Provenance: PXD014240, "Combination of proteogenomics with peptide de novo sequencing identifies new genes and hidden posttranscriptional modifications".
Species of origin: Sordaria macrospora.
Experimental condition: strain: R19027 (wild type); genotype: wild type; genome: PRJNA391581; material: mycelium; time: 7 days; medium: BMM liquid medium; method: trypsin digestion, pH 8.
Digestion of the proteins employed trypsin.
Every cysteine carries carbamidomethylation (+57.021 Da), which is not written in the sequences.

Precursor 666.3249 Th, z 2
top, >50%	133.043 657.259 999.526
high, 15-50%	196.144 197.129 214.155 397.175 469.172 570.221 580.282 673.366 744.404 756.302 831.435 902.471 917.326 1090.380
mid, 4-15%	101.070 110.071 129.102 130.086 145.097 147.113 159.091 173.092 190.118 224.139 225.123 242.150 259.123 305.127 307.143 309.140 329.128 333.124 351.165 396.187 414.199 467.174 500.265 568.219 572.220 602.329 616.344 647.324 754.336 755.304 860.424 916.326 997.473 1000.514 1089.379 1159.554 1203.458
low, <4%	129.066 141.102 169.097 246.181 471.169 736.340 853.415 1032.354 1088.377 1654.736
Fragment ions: 147.11: y1 +K, 246.18: y2 +V, 616.34: y5 +PSW, 673.37: y6 +G, 744.40: y7 +A, 831.44: y8 +S, 902.47: y9 +A, 999.53: y10 +P, 500.27: y10++, 1159.55: y11 +C, 580.28: y11++, 173.09: b2 +TA, 333.12: b3 +C, 129.10: y1-H2O, 130.09: y1-NH3, 145.10: a2, 305.13: a3, 329.13: internal ACP, 133.04: immonium C(cam), 159.09: immonium W
Match: TACPASAGPSWVK (high)
Chemical formula: C58H90N16O18S; Error: +1.0 ppm; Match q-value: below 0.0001; Species: Sordaria macrospora